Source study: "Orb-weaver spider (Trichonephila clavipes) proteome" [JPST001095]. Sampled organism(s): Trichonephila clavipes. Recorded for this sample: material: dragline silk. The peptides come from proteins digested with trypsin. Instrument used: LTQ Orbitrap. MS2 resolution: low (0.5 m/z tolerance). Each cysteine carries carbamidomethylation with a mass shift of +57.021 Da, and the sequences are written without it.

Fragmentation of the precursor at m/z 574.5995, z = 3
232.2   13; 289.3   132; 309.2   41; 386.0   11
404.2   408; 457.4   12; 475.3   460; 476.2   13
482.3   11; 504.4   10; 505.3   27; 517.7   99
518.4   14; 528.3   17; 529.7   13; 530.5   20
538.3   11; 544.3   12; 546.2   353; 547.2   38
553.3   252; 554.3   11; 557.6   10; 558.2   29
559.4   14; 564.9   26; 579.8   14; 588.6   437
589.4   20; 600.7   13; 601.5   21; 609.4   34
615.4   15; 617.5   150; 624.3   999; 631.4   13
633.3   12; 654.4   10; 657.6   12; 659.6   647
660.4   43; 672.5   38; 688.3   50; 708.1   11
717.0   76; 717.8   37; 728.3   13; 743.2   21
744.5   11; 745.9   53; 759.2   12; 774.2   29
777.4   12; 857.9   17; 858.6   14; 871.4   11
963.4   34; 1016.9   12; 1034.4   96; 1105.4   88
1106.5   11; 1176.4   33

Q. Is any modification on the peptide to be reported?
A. No, nothing to report.

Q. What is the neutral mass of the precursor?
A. First m/z − 1.00728, then × 3: 1720.777 Da.

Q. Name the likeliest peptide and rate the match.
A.
#1 GGYGGLAGGSDAAAAAADGGR	99%

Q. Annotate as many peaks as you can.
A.
289.3 y3
309.2 y7++
404.2 y4
475.3 y5
476.2 y5 13C
505.3 b6
517.7 b13++
546.2 y6
547.2 y6 13C
553.3 b14++
558.2 b7-H2O
559.4 b7-H2O 13C
564.9 y14-H2O++
588.6 b15++
609.4 y15++
617.5 y7
624.3 b16++
659.6 b17++
688.3 y8
745.9 b19++
774.2 b20++
963.4 b12
1034.4 b13
1105.4 b14
1106.5 b14 13C
1176.4 b15

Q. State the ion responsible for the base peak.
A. What appears at m/z 624.3 is b16++, namely the first 16 residues (GGYGGLAGGSDAAAAA), charge 2+.